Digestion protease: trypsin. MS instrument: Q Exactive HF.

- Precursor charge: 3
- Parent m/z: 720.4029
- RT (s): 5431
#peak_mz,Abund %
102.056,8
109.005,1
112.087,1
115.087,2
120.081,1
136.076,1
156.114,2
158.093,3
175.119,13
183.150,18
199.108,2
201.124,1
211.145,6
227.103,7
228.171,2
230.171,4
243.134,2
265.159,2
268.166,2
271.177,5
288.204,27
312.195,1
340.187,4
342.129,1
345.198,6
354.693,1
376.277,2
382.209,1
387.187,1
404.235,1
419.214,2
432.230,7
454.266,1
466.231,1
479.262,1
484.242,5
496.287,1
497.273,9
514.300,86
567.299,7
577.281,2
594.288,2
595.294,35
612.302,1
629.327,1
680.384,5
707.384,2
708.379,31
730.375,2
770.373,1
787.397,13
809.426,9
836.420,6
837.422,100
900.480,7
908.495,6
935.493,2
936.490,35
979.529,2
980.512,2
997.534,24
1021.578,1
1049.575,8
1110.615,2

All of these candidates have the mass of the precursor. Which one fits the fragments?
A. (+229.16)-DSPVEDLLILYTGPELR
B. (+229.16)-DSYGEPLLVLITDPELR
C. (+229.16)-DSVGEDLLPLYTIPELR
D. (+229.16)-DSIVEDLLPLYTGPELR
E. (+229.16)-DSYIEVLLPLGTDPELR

Choice E, (+229.16)-DSYIEVLLPLGTDPELR. Counting the matched b and y ions gives 5 for A, 8 for B, 5 for C, 5 for D and 16 for E.

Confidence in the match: 99%
Fragment ions: imm E = 102.06 | imm R-NH3 = 112.09 | imm Y = 136.08 | y1-NH3 = 158.09 | y1 = 175.12 | int. LP-CO = 183.15 | int. PE-CO = 199.11 | int. LP = 211.15 | int. PE = 227.10 | tag ion = 230.17 | int. IE = 243.13 | int. PLG = 268.17 | y2-NH3 = 271.18 | y2 = 288.20 | int. PEL = 340.19 | int. DPE = 342.13 | b1 = 345.20 | int. LGTD = 387.19 | a2 = 404.24 | b2 = 432.23 | int. PLGTD = 484.24 | y4-H2O = 496.29 | y4-NH3 = 497.27 | y4 = 514.30 | a3 = 567.30 | b3-H2O = 577.28 | b3 = 595.29 | y5-NH3 = 612.30 | y5 = 629.33 | a4 = 680.38 | b4 = 708.38 | y6 = 730.38 | y7-NH3 = 770.37 | y7 = 787.40 | a5 = 809.43 | b5 = 837.42 | y8 = 900.48 | a6 = 908.50 | b6 = 936.49 | y9-H2O = 979.53 | y9-NH3 = 980.51 | y9 = 997.53 | a7 = 1021.58 | b7 = 1049.58 | y10 = 1110.62